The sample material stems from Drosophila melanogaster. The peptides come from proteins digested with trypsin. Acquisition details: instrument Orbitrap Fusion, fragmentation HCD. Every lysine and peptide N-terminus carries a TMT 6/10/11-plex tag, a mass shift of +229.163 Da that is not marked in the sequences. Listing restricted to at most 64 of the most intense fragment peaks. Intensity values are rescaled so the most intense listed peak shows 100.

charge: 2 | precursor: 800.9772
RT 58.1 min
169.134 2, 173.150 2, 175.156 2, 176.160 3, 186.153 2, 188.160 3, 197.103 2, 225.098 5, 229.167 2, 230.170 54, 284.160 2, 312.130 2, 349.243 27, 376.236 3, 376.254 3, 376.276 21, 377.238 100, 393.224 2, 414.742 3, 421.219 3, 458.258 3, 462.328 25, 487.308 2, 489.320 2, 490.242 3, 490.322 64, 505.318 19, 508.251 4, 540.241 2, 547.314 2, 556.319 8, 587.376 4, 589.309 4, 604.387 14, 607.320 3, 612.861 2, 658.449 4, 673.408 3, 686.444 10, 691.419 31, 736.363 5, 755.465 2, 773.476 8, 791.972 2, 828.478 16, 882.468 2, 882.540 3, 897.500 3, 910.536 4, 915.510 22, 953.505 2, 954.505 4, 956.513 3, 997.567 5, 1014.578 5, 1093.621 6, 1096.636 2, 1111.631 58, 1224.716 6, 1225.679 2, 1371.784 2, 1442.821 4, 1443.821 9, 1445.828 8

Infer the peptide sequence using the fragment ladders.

A neutral mass of 1599.940 Da follows from the precursor at m/z 800.9772 with charge 2+.

y ions in order from the C-terminus, measured from water plus a proton (19.018):
y1 376.276: +357.258 = K(+229.16)
y2 505.318: +129.042 = E
y3 604.387: +99.069 = V
y4 691.419: +87.032 = S
y5 828.478: +137.059 = H
y6 915.510: +87.032 = S
y7 1014.578: +99.068 = V
y8 1111.631: +97.053 = P
y9 1224.716: +113.085 = L/I
End of the y ladder to MH+: 376.23 = F with the terminal +229.16

b series, N-terminal residue first, counted from a proton (1.007):
b1 377.238: +376.231 = F with the terminal +229.16
b2 490.322: +113.084 = L/I
b3 587.376: +97.054 = P
b4 686.444: +99.068 = V
b5 773.476: +87.032 = S
b6 910.536: +137.060 = H
b7 997.567: +87.031 = S
b8 1096.636: +99.069 = V
b9 1225.679: +129.043 = E
MH+ less water exceeds the last b ion by 357.26, corresponding to K(+229.16)

The matched peptide is FIPVSHSVEK, calculated mass 1599.939 Da. These steps cannot tell L from I.

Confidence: 99%
Fragment ions:
m/z 197.103: SH-CO internal
m/z 225.098: SH internal
m/z 230.170: tag ion
m/z 284.160: PVS internal
m/z 312.130: SHS internal
m/z 349.243: a1
m/z 376.276: y1
m/z 377.238: b1
m/z 414.742: y5++
m/z 421.219: PVSH internal
m/z 458.258: y6++
m/z 462.328: a2
m/z 487.308: y2-H2O
m/z 490.322: b2
m/z 505.318: y2
m/z 508.251: PVSHS internal
m/z 547.314: y8-H2O++
m/z 556.319: y8++
m/z 587.376: b3
m/z 604.387: y3
m/z 607.320: PVSHSV internal
m/z 612.861: y9++
m/z 658.449: a4
m/z 673.408: y4-H2O
m/z 686.444: b4
m/z 691.419: y4
m/z 755.465: b5-H2O
m/z 773.476: b5
m/z 791.972: precursor-H2O++
m/z 828.478: y5
m/z 882.540: a6
m/z 897.500: y6-H2O
m/z 910.536: b6
m/z 915.510: y6
m/z 997.567: b7
m/z 1014.578: y7
m/z 1093.621: y8-H2O
m/z 1096.636: b8
m/z 1111.631: y8
m/z 1224.716: y9
m/z 1225.679: b9